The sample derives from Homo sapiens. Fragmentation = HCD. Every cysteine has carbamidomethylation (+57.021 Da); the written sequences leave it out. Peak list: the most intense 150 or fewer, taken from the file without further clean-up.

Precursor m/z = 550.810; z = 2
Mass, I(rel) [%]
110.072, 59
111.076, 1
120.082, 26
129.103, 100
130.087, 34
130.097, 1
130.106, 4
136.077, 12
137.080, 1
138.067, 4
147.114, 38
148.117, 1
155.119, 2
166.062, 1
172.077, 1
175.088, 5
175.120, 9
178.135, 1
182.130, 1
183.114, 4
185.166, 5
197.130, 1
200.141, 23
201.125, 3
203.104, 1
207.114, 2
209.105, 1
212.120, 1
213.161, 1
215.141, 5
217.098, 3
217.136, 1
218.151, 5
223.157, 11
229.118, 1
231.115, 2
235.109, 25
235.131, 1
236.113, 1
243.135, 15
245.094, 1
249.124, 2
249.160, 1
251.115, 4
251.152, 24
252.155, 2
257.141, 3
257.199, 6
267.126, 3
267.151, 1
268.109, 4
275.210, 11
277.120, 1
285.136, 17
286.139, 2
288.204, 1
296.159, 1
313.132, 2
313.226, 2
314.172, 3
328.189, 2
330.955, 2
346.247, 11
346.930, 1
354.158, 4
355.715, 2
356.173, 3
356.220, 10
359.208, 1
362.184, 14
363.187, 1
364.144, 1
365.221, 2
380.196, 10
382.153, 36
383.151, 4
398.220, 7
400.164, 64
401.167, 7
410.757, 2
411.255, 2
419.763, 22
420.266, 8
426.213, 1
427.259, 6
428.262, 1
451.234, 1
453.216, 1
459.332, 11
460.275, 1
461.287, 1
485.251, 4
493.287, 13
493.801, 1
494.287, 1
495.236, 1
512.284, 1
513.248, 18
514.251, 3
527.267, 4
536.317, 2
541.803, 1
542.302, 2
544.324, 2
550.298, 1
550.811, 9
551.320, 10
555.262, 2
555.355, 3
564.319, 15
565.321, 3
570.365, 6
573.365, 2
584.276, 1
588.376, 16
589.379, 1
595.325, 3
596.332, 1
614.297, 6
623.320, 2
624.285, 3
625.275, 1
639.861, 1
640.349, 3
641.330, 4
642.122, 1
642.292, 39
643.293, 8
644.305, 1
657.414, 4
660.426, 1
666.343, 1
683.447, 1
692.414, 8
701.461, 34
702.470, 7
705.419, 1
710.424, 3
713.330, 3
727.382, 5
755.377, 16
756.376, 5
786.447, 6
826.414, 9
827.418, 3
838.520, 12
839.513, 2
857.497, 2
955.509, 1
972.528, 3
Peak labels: 147.114 y(1)+, 275.210 y(2)+, 346.247 y(3)+, 459.332 y(4)+, 588.376 y(5)+, 701.461 y(6)+, 838.520 y(7)+, 419.763 y(7)++, 400.164 b(3)+, 513.248 b(4)+, 642.292 b(5)+, 755.377 b(6)+, 826.414 b(7)+, 129.103 y(1)-H2O+, 130.087 y(1)-NH3+, 257.199 y(2)-H2O+, 570.365 y(5)-H2O+, 683.447 y(6)-H2O+, 410.757 y(7)-H2O++, 245.094 b(2)-H2O+, 382.153 b(3)-H2O+, 495.236 b(4)-H2O+, 624.285 b(5)-H2O+, 235.109 a(2)+, 485.251 a(4)+, 614.297 a(5)+, 727.382 a(6)+, 541.803 parent-H2O++, 542.302 parent-NH3++, 550.811 parent++, 200.141 int(AK), 215.141 int(LE-CO), 223.157 int(HL-CO), 243.135 int(LE), 251.152 int(HL), 257.141 int(FH-CO), 285.136 int(FH), 313.226 int(IAK), 314.172 int(EIA), 356.220 int(LEI), 362.184 int(HLE-H2O), 380.196 int(HLE), 398.220 int(FHL), 427.259 int(LEIA), 527.267 int(FHLE), 110.072 Imm-H, 120.082 Imm-F, 111.076 Imm-H isotope, 130.106 y(1)-H2O+ isotope, 148.117 y(1)+ isotope, 236.113 a(2)+ isotope, 252.155 int(HL) isotope, 286.139 int(FH) isotope, 363.187 int(HLE-H2O) isotope, 401.167 b(3)+ isotope, 411.255 y(7)-H2O++ isotope, 420.266 y(7)++ isotope, 428.262 int(LEIA) isotope, 514.251 b(4)+ isotope, 589.379 y(5)+ isotope, 643.293 b(5)+ isotope, 702.470 y(6)+ isotope, 756.376 b(6)+ isotope, 827.418 b(7)+ isotope
Putative peptide: DFHLEIAKK
Assignment confidence: confident
PTMs: none | Chemical formula: C51H81N13O14 | Theoretical neutral mass: 1099.6026 Da | Matched intensity: 79% | Cleavages seen: 7 of 8 | Organism: Homo sapiens | Measured neutral mass: 1099.605 Da | Order not shown by the fragments: D1-F2